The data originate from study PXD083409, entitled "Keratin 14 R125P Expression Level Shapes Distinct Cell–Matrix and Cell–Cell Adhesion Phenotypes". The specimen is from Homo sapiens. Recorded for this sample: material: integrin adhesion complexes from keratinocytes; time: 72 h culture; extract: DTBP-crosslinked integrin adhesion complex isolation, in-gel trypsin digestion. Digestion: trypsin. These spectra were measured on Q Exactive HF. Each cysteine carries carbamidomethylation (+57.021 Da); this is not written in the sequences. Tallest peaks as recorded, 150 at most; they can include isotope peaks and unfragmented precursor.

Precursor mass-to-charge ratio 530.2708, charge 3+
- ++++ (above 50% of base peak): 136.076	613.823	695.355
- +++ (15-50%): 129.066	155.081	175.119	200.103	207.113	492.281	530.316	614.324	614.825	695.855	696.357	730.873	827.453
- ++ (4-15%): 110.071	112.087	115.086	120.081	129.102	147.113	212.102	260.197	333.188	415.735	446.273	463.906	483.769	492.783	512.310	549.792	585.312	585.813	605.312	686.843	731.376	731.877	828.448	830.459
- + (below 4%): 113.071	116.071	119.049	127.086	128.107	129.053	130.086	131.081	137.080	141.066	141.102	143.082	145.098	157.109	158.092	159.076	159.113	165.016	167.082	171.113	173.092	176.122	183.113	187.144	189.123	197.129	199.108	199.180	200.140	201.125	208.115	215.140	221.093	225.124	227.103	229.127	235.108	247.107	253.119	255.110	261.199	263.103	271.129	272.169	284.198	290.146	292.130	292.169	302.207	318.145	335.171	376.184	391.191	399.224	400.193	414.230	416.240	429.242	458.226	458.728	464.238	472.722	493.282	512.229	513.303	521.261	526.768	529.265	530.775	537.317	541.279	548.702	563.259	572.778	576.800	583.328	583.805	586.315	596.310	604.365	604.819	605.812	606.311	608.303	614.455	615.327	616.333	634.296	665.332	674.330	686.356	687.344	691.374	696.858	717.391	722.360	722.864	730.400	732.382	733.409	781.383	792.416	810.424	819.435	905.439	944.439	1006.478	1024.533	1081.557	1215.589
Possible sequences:
- GAAYGADRPFHLSAR (0.99)
Mods: none
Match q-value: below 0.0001
Species: Homo sapiens
Identified fragments:
* 110.071 = H immonium
* 112.087 = R-NH3 immonium
* 115.086 = int. AA-CO
* 120.081 = F immonium
* 129.066 = b2
* 131.081 = int. SA-CO
* 136.076 = Y immonium
* 137.080 = Y immonium M+1
* 141.066 = int. SA-H2O
* 143.082 = int. AA
* 157.109 = y1-H2O
* 158.092 = y1-NH3
* 159.076 = int. SA
* 175.119 = y1
* 176.122 = y1 M+1
* 183.113 = int. LS-H2O
* 200.103 = b3
* 201.125 = int. LS
* 207.113 = int. AY-CO
* 208.115 = int. AY-CO M+1
* 221.093 = int. YG
* 229.127 = y2-NH3
* 235.108 = int. AY
* 292.130 = int. AYG
* 292.169 = y5²⁺
* 333.188 = y3
* 400.193 = int. GADR
* 414.230 = y7²⁺
* 429.242 = y4-NH3
* 446.273 = y4
* 463.906 = y12³⁺
* 464.238 = y12³⁺ M+1
* 483.769 = y8-NH3²⁺
* 492.281 = y8²⁺
* 492.783 = y8²⁺ M+1
* 493.282 = y8²⁺ M+2
* 541.279 = y9-NH3²⁺
* 549.792 = y9²⁺
* 576.800 = y10-NH3²⁺
* 583.328 = y5
* 585.312 = y10²⁺
* 585.813 = y10²⁺ M+1
* 586.315 = y10²⁺ M+2
* 604.819 = y11-H2O²⁺
* 605.312 = y11-NH3²⁺
* 605.812 = y11-NH3²⁺ M+1
* 606.311 = y11-NH3²⁺ M+2
* 613.823 = y11²⁺
* 614.324 = y11²⁺ M+1
* 614.825 = y11²⁺ M+2
* 615.327 = y11²⁺ M+3
* 686.356 = y12-H2O²⁺
* 686.843 = y12-NH3²⁺
* 687.344 = y12-NH3²⁺ M+1
* 695.355 = y12²⁺
* 695.855 = y12²⁺ M+1
* 696.357 = y12²⁺ M+2
* 696.858 = y12²⁺ M+3
* 722.360 = y13-NH3²⁺
* 722.864 = y13-NH3²⁺ M+1
* 730.400 = y6
* 730.873 = y13²⁺
* 731.376 = y13²⁺ M+1
* 731.877 = y13²⁺ M+2
* 732.382 = y13²⁺ M+3
* 810.424 = y7-NH3
* 827.453 = y7
* 1006.478 = b10
* 1081.557 = y9-NH3